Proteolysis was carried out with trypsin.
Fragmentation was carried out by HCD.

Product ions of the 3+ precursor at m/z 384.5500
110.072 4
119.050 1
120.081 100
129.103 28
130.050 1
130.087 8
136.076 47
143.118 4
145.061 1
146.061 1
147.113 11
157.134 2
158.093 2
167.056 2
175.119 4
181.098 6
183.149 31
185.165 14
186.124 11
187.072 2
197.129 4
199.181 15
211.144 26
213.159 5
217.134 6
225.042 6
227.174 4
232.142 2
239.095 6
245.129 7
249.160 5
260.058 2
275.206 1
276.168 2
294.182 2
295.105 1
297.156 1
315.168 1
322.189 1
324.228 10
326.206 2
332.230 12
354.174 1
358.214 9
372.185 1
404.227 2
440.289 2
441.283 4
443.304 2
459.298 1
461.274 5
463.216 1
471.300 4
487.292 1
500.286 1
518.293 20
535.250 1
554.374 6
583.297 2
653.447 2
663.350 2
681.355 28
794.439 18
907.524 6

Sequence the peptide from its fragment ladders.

For the precursor at m/z 384.5500 in charge state 3+, the neutral mass is 1150.628 Da.

y fragments, read from the C-terminus, starting with one water and one proton (19.018):
y1 147.113: +128.095 = K
y2 275.206: +128.093 = K
y3 332.230: +57.024 = G
y4 461.274: +129.044 = E
y5 518.293: +57.019 = G
y6 681.355: +163.062 = Y
y7 794.439: +113.084 = L/I
y8 907.524: +113.085 = L/I
From the final y ion to the full peptide (MH+): 244.11 = tentatively F + P, or L/I + M, order unknown

The b series is read from the N-terminus and starts from a proton (1.007):
b2 245.129: +244.122 = tentatively F + P, or L/I + M, order unknown
b3 358.214: +113.085 = L/I
b4 471.300: +113.086 = L/I

These steps get as far as (244.122 Da)LLYGEGKK, leaving the gaps open. L stands for leucine or isoleucine, which have the same mass.

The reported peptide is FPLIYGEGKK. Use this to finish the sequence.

The gap of 244.122 is FP, calculated 244.121.
The peptide's calculated mass is 1150.639 Da.

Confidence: very likely
Explained peaks: 120.081: imm(F), 136.076: imm(Y), 183.149: internal PL-CO, 681.355: y6, 129.103: y1-H2O, 211.144: internal PL, 518.293: y5, 794.439: y7, 199.181: internal LI-CO, 332.230: y3, 147.113: y1, 186.124: internal GK, 324.228: internal PLI, 358.214: b3, 130.087: y1-NH3, 245.129: b2, 907.524: y8, 217.134: a2, 461.274: y4, 471.300: b4, 227.174: internal LI, 663.350: y6-H2O, 443.304: a4, 187.072: internal GE, 372.185: internal GEGK, 500.286: y5-H2O, 275.206: y2, 297.156: internal EGK-H2O, 315.168: internal EGK, 487.292: internal PLIY, 463.216: internal IYGE